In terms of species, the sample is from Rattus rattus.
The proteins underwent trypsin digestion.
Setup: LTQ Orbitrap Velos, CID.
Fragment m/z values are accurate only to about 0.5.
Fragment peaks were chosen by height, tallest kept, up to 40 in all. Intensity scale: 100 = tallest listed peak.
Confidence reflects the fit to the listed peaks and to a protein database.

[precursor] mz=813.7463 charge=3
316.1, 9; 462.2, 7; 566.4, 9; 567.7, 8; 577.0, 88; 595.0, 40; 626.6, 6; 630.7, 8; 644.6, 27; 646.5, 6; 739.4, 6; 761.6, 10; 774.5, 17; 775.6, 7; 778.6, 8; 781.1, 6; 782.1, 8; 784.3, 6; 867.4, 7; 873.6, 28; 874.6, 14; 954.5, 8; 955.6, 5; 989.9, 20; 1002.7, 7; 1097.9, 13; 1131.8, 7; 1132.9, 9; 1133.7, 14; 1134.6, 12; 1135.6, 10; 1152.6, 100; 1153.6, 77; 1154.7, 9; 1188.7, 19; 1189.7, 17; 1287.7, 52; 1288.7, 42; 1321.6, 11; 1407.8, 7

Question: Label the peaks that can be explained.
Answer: [(1152.6, "y10"), (577.0, "y10^2"), (1153.6, "y10 13C"), (1287.7, "b10"), (1288.7, "b10 13C"), (595.0, "b9^2"), (873.6, "b6"), (644.6, "b10^2"), (989.9, "b16^2"), (1188.7, "b9"), (774.5, "b5"), (1189.7, "b9 13C"), (874.6, "b6 13C"), (1097.9, "b18^2"), (566.4, "b8^2"), (954.5, "y8"), (867.4, "y7"), (1131.8, "b8"), (1002.7, "b7"), (462.2, "y4"), (775.6, "b5 13C"), (739.4, "y6"), (784.3, "y14^2"), (626.6, "y11^2"), (955.6, "y8 13C")]

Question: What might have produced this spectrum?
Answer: {"[iTRAQ8plex]-AVEGLVEEGVPTSQNYSEAR": "almost certain, 99%"}

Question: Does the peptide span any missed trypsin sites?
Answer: None were missed.

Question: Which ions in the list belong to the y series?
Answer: y4, y6, y7, y8, y10, y11 and y14.

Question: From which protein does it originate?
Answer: Nesprin-2 (Syne2, A0A8I5ZNW6, Rattus norvegicus), residues 403 to 422; the same sequence is also encoded elsewhere (other genes: 1).